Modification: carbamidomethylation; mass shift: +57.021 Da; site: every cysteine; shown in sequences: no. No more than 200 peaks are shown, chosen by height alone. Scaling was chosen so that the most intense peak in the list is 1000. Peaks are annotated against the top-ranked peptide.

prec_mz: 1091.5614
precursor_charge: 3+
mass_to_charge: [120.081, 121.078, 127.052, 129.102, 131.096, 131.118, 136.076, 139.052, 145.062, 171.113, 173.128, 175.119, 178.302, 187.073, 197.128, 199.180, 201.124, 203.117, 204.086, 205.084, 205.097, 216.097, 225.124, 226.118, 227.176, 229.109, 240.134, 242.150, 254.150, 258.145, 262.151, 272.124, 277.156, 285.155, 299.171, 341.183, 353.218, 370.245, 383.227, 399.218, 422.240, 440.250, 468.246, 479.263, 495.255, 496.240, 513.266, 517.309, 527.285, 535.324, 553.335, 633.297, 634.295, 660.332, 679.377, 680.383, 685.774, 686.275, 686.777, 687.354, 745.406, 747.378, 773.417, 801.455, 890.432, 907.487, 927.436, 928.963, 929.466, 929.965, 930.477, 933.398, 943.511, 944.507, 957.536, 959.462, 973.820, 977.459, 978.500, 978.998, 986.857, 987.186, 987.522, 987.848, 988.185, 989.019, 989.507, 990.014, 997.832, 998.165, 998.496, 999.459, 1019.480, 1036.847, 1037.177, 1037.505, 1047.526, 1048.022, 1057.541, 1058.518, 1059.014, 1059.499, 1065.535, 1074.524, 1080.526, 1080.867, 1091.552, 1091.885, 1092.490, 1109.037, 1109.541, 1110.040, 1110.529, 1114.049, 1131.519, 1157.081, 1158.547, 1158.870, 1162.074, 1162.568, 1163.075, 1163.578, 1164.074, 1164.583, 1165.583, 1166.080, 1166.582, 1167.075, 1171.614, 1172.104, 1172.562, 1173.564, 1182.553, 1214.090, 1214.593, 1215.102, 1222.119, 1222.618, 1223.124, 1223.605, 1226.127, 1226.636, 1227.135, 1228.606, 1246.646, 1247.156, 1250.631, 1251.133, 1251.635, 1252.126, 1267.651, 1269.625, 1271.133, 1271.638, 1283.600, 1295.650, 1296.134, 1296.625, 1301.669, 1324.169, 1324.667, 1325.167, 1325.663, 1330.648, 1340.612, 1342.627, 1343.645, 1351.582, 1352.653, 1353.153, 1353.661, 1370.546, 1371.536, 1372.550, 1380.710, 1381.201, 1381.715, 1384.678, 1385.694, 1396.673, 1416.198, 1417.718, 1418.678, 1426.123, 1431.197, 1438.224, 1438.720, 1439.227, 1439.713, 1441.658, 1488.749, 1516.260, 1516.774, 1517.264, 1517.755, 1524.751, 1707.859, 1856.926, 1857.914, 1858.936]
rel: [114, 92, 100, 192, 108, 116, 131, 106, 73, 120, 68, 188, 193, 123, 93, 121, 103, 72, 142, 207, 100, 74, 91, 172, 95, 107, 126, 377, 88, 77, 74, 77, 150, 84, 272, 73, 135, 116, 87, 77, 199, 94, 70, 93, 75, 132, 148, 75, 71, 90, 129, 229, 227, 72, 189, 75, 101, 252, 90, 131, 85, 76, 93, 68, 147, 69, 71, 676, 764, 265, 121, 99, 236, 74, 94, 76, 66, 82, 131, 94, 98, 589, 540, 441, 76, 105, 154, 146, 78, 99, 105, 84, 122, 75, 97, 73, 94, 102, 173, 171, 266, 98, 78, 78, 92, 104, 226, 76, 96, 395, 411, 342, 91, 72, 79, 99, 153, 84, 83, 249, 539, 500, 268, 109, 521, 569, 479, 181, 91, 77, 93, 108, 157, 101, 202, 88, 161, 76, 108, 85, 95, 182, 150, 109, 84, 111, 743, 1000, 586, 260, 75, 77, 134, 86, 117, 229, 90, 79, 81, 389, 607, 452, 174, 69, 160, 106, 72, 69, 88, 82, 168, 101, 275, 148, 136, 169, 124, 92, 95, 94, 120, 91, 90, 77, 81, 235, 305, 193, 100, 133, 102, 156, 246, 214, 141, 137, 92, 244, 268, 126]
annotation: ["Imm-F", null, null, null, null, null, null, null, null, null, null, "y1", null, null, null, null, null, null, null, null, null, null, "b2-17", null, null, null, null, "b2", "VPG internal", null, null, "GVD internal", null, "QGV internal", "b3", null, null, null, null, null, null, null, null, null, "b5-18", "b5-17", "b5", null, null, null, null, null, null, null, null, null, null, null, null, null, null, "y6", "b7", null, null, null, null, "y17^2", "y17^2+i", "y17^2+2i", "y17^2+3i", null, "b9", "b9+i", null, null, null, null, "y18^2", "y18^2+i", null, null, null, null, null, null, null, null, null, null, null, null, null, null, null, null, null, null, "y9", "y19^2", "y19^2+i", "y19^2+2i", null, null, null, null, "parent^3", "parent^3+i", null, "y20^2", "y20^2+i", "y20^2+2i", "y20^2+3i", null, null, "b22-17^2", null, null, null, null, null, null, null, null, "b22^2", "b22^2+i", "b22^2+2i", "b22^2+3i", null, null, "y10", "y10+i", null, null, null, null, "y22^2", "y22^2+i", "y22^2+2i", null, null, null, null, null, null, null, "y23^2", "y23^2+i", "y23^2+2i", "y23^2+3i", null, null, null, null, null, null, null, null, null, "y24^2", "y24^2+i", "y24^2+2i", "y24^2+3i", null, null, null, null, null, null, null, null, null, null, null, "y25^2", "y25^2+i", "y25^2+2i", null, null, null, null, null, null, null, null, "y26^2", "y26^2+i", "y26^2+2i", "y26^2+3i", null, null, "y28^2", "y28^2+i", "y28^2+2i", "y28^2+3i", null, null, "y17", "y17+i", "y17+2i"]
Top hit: LQGVDLFGIITCVPGESSVKDNPVIACLDR
Probability correct: 99%
Molecular formula: C142H234N38O46S2
Error: +1.3 ppm
Bond coverage: 17 of 29
Measured neutral mass: 3271.662 Da

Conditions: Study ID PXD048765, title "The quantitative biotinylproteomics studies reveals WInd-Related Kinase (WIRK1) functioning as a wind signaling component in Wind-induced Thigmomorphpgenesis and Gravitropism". Material from Arabidopsis thaliana was analysed. Recorded for this sample: material: aerial parts; treatment: wind 4 m/s for 5 min; genotype: MKK1-TurboID transgenic. Note that the instrument was Orbitrap Fusion Lumos.